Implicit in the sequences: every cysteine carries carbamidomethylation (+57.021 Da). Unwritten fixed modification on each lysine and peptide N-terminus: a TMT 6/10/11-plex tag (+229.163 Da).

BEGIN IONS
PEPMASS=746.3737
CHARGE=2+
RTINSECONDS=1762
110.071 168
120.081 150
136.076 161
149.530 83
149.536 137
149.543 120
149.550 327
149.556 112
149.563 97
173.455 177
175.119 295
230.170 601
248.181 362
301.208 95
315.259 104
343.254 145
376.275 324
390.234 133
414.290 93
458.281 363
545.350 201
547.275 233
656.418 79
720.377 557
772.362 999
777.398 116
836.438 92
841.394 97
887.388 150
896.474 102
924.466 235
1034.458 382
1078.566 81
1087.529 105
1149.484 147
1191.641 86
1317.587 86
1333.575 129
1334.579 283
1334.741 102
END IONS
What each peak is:
175.12: y1 +R
772.36: y6
887.39: y7 +N[Deamidated]
1034.46: y8 +F
1149.48: y9 +D
343.25: b1 +L
458.28: b2 +D
720.38: b4 +FN[Deamidated]
777.40: b5 +G
924.47: b6 +F
1087.53: b7 +Y
315.26: a1
896.47: a6
120.08: F immonium
136.08: Y immonium
230.17: intact tag
Assignment: LDFN[Deamidated]GFYTER
Confidence: 99%
Mods: deamidation on N4 | Formula: C66[13C]4H99N14[15N]O21 | Monoisotopic mass: 1490.7244 Da | Matched intensity: 56% | Bonds covered: 8 of 9 | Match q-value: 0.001 | Residues whose order the peaks leave open: T8-E9

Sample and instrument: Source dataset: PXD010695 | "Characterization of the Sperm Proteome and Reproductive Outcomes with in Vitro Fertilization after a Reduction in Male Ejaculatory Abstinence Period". The biological source of the sample is Homo sapiens. Sample conditions: material: sperm from semen; clinical group: normal. The sample was digested using trypsin. Mass spectrometer: Orbitrap Fusion. Fragmentation method: HCD.